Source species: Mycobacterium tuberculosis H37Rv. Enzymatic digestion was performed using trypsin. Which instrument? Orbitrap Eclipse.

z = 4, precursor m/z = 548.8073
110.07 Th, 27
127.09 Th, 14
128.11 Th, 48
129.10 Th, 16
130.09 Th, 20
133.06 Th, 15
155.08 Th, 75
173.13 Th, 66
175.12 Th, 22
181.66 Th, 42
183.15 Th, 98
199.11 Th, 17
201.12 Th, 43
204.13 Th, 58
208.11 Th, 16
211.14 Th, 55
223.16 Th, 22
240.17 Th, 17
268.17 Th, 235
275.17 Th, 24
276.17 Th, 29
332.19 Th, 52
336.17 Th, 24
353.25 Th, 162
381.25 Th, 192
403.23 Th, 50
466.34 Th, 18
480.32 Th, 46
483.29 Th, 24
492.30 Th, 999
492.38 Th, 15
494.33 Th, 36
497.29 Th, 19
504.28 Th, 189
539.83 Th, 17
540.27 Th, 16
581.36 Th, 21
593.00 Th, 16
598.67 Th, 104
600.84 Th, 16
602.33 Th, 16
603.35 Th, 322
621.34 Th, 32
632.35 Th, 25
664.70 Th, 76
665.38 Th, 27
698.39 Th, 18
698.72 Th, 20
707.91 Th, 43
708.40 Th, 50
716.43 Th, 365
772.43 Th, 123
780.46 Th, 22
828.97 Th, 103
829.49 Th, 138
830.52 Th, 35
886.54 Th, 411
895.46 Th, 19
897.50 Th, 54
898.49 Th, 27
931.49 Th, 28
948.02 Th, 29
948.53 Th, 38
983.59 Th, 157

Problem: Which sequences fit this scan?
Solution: VTPTHIETLLRPSLQTETR
How sure: 99%

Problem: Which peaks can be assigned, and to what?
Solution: 110.07 = Imm-H, 173.13 = a2, 175.12 = y1, 201.12 = b2, 276.17 = y2, 598.67 = y15+++, 600.84 = y10++, 632.35 = y16+++, 664.70 = y17+++, 707.91 = y12++, 708.40 = y12++ iso1, 772.43 = y13++, 828.97 = y14++, 897.50 = y15++, 931.49 = y8, 948.02 = y16++, 948.53 = y16++ iso1
Further peaks fit a co-eluting peptide: LPGLLVTAGAGK [z=2] - 204.13 = y2, 211.14 = b2, 268.17 = b3, 275.17 = y3, 332.19 = y4, 381.25 = b4, 403.23 = y5, 494.33 = b5, 504.28 = y6, 603.35 = y7, 716.43 = y8, 886.54 = y10, 983.59 = y11